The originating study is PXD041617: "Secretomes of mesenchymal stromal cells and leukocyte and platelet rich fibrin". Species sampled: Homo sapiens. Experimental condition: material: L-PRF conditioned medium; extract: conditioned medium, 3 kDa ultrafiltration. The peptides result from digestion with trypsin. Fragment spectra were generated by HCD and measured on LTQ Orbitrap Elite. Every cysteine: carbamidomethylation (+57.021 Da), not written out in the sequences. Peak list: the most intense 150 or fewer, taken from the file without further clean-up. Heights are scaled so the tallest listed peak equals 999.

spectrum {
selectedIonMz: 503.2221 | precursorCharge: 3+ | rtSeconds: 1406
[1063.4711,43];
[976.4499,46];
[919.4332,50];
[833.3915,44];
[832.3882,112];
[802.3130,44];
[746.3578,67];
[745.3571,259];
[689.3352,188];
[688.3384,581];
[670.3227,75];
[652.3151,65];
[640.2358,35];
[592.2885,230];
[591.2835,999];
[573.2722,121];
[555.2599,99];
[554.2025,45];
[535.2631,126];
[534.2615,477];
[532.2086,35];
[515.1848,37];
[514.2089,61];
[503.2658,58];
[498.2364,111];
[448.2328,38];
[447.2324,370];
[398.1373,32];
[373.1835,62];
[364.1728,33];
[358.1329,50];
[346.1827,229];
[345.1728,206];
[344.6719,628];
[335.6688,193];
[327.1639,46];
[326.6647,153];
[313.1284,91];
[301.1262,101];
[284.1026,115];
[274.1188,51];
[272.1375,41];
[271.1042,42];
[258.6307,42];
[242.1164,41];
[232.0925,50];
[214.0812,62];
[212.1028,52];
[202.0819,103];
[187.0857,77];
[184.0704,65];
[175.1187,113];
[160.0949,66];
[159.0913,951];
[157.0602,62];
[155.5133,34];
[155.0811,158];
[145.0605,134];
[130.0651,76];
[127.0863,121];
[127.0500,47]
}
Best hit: GSWNSGSSGPGSTGNR
Reliability: 0.99
Modified residues: none; Elemental formula: C59H90N22O25; Precursor error: -0.2 ppm; Intensity explained: 83%; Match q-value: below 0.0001; From protein: Fibrinogen alpha chain (FGA, P02671); Protein positions: 293-308; Taxon: Homo sapiens; Neutral mass: 1506.644 Da; Order not fixed by the main ion series: G1-S2, W3-N4, G6-S7, G14-N15
Peaks accounted for: 175.1187 y1 | 346.1827 y3 | 447.2324 y4 | 534.2615 y5 | 591.2835 y6 | 688.3384 y7 | 344.6719 y7^2+ | 745.3571 y8 | 373.1835 y8^2+ | 832.3882 y9 | 976.4499 y11 | 1063.4711 y12 | 145.0605 b2 | 532.2086 b5 | 272.1375 y2-17 | 258.6307 y5-18^2+ | 573.2722 y6-18 | 670.3227 y7-18 | 335.6688 y7-18^2+ | 364.1728 y8-18^2+ | 127.0500 b2-18 | 313.1284 b3-18 | 514.2089 b5-18 | 515.1848 b5-17 | 802.3130 b9-18 | 127.0863 internal GP-28 | 155.0811 internal GP | 184.0704 internal NS-18 | 202.0819 internal NS | 212.1028 internal GPG | 214.0812 internal SGS-18 | 232.0925 internal SGS | 274.1188 internal SW | 159.0913 Imm-W | 160.0949 Imm-W isotope | 345.1728 y7^2+ isotope | 448.2328 y4 isotope | 535.2631 y5 isotope | 592.2885 y6 isotope | 746.3578 y8 isotope | 833.3915 y9 isotope